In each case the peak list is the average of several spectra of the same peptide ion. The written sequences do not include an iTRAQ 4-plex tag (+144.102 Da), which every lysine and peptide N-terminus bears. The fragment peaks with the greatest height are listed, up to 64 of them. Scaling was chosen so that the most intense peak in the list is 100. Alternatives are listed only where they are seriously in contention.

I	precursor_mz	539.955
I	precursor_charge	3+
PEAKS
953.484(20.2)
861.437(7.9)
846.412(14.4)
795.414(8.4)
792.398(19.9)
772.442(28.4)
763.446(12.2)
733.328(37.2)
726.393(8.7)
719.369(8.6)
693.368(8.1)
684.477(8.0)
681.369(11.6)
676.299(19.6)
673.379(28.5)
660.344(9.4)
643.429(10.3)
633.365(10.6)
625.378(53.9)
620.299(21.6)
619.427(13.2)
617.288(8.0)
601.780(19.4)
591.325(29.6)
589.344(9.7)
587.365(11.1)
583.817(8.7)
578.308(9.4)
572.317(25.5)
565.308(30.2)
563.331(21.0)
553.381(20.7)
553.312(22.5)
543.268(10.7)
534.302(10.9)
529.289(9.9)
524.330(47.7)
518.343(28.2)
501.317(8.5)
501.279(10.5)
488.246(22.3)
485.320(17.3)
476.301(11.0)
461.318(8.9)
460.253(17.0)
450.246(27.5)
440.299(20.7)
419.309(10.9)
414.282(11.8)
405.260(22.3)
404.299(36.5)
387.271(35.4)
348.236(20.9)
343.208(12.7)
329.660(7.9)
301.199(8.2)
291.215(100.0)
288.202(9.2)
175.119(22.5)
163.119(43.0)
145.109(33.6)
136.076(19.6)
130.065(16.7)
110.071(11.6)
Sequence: EWTDGLFTHVLR
Reliability: 0.99
Lower-ranked matches: -
Theoretical neutral mass: 1616.8433 Da; Share of listed intensity explained: 27%
Peak annotations:
| m/z | ion |
|---|---|
| 175.119 | y1 |
| 288.202 | y2 |
| 387.271 | y3 |
| 524.330 | y4 |
| 625.378 | y5 |
| 772.442 | y6 |
| 529.289 | y9++ |
| 676.299 | b4 |
| 733.328 | b5 |
| 846.412 | b6 |
| 543.268 | b3-H2O |
| 110.071 | immonium H |
| 145.109 | cleaved tag |

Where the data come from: The sample originates from Plasmodium falciparum. The method of fragmentation was HCD.